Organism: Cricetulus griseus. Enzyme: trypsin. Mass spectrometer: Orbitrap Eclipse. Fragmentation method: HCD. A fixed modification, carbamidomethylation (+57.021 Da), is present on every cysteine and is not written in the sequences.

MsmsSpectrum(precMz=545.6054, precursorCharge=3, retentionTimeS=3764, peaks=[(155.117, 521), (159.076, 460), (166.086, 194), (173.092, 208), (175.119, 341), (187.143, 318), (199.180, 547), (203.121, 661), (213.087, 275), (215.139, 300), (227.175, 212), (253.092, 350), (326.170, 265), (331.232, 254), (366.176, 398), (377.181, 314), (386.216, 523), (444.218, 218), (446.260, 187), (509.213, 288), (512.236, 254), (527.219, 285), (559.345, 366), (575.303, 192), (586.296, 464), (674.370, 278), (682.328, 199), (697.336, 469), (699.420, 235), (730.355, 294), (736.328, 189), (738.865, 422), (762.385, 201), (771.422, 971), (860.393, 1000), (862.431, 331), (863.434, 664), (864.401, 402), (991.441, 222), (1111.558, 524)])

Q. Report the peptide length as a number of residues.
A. 15 amino acid residues.

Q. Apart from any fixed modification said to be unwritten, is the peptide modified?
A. No, there is none to report.

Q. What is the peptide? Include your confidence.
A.
- GTLDHPDQPDLDAIK: very strong, 99%

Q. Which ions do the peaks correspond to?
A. 771.422 is y7, 1111.558 is y10, 386.216 is y7++, 159.076 is b2, 738.865 is y13++, 366.176 is LDH internal, 559.345 is y5, 730.355 is y13-NH3++, 674.370 is y6, 326.170 is PDL internal, 331.232 is y3, 512.236 is PDLDA internal, 682.328 is y12++, 736.328 is b7, 446.260 is y4

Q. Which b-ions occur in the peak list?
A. b2 and b7.

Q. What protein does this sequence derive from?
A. CUGBP Elav-like family member 1 isoform X1 (Celf1, A0A9J7GB75), residues 30 to 44.